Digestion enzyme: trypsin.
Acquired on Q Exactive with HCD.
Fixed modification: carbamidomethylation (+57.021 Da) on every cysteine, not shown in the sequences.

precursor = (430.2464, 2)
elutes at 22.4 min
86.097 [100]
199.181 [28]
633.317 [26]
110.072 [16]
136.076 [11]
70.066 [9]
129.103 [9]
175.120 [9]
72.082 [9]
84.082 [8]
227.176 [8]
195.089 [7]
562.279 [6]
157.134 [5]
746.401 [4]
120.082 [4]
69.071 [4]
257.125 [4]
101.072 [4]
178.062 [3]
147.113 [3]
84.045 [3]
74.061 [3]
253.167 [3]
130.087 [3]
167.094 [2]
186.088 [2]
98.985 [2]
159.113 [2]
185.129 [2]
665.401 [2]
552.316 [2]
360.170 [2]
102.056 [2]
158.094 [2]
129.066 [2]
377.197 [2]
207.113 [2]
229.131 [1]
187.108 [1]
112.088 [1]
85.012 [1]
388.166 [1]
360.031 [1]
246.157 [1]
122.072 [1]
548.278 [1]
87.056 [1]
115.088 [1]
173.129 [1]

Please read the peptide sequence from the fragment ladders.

The precursor appears at m/z 430.2464 with charge 2+; its neutral mass is 858.478 Da.

y fragments, read from the C-terminus, starting with one water and one proton (19.018):
y1 175.120: +156.102 = R
y2 246.157: +71.037 = A
y3 377.197: +131.040 = M
y5 562.279: +185.082 = possibly A + N, or G + Q
y6 633.317: +71.038 = A
y7 746.401: +113.084 = L/I
Taking the last y ion from MH+ leaves 113.08 = L/I

Reading, N- to C-terminus: LLA[185.082]MAR (unresolved stretches are given as masses). L is written for L/I.

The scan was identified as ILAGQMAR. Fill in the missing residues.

Gap 185.082 -> GQ (185.080)
Calculated mass 858.475 Da; observed 858.478 Da.

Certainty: confident
Fragment matches: 84.045: Imm-Q-NH3; 86.097: Imm-L/I; 101.072: Imm-Q; 112.088: Imm-R-NH3; 129.066: int AG; 157.134: int LA-CO; 158.094: y(1)-NH3; 175.120: y(1); 185.129: int LA; 186.088: int GQ; 199.181: a(2); 227.176: b(2); 229.131: y(2)-NH3; 246.157: y(2); 257.125: int AGQ; 360.170: y(3)-NH3; 377.197: y(3); 388.166: int AGQM; 562.279: y(5); 633.317: y(6); 746.401: y(7)